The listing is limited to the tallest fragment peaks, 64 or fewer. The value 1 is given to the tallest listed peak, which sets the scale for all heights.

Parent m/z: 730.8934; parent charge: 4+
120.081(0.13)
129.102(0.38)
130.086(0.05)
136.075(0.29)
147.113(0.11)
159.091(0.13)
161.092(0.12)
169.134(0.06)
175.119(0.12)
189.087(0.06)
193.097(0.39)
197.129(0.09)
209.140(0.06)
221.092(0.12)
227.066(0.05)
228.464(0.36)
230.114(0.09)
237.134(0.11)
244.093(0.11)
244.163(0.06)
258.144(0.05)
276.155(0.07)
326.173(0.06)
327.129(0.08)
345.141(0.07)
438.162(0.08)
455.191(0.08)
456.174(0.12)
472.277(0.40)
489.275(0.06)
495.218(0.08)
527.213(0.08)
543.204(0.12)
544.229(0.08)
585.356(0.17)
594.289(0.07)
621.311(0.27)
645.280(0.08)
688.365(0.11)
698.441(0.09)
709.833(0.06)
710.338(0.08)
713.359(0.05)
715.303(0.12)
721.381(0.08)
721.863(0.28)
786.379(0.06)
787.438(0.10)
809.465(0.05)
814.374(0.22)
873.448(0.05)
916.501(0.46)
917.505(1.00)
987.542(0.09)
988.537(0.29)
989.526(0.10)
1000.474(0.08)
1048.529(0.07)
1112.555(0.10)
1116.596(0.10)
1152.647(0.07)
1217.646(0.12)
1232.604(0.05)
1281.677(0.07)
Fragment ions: {"Imm-F": 120.081, "y1-H2O+": 129.102, "y1-NH3+": 130.086, "Imm-Y": 136.075, "y1+": 147.113, "a2+": 193.097, "b2+": 221.092, "y2-H2O+": 258.144, "y2+": 276.155, "internal-PVE": 326.173, "y4+": 472.277, "internal-EEVH": 495.218, "y5+": 585.356, "y12++": 688.365, "y6+": 698.441, "b6+": 715.303, "a7+": 786.379, "b7+": 814.374}
Sequence: GYEEVHVPALKPKPFGSEEQLLPVEK
Confidence in the match: high
PTMs: none
Formula: C135H210N32O40
Calculated mass: 2919.5382 Da
Mass error: +2.1 ppm
Intensity explained: 33%
Backbone bonds with an ion: 9 of 25
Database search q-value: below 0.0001
Source protein: U5 small nuclear ribonucleoprotein 200 kDa helicase (SNRNP200, O75643)
Likely co-fragmented peptide: QDTQAPVVPYWR/2 at m/z 730.37, with y1+ 175.119, b2+ 244.093, b3+ 345.141, y4+ 621.311, y7+ 916.501, y8+ 987.542

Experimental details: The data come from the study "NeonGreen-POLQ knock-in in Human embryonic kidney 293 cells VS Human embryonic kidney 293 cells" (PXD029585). The analysed material came from Homo sapiens. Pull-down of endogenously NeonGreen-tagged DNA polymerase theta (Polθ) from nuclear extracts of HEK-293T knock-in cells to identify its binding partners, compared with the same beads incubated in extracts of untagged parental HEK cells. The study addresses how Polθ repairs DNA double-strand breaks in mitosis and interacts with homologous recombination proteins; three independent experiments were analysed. Sample conditions: strain: HEK-293T; material: nuclear extract; extract: mNeonGreen-Trap immunoprecipitation. Enzymatic digestion was performed using trypsin. Peptides were fragmented with HCD and the spectra were recorded on Orbitrap Exploris 480.